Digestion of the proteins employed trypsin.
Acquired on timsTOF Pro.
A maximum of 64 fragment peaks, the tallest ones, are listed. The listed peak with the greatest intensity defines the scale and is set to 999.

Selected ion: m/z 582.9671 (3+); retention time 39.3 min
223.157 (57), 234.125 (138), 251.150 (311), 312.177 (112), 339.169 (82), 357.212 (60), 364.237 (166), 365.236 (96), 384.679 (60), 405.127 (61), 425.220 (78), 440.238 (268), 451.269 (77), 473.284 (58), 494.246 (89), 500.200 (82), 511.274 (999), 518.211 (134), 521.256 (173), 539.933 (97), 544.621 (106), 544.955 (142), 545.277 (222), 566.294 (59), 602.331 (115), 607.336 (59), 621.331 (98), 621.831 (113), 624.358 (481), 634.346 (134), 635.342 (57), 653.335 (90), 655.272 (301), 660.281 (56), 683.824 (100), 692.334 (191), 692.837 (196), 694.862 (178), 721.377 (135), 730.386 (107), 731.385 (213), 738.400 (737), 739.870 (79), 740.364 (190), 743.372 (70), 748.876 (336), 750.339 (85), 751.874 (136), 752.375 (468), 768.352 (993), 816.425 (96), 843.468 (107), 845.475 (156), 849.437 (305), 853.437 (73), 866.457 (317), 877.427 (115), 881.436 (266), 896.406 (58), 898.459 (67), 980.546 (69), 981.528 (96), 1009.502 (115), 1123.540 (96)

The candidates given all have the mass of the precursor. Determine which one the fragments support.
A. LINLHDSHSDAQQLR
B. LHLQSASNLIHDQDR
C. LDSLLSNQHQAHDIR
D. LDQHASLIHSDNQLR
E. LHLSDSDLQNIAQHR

LHLSDSDLQNIAQHR (E).

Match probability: 0.99
Fragment matches:
511.274: y4
768.352: b7
738.400: y6
624.358: y5
748.876: y13²⁺
866.457: y7
251.150: b2
849.437: y7-NH3
440.238: y3
881.436: b8
545.277: y14³⁺
692.837: y12²⁺ isotope
692.334: y12²⁺
740.364: y13-NH3²⁺
364.237: b3
721.377: y6-NH3
1009.502: b9
312.177: y2
683.824: y12-NH3²⁺
1123.540: b10
494.246: y4-NH3
750.339: b7-H2O
739.870: y13-H2O²⁺
425.220: y7-NH3²⁺
451.269: b4
853.437: a8
405.127: internal SDSD
384.679: b7²⁺
566.294: b5
607.336: y5-NH3
223.157: a2
Likely interfering peptide: LKDFSATHLQELANR [z=3] - b3 357.212, y4 473.284, y6 730.386, y7 843.468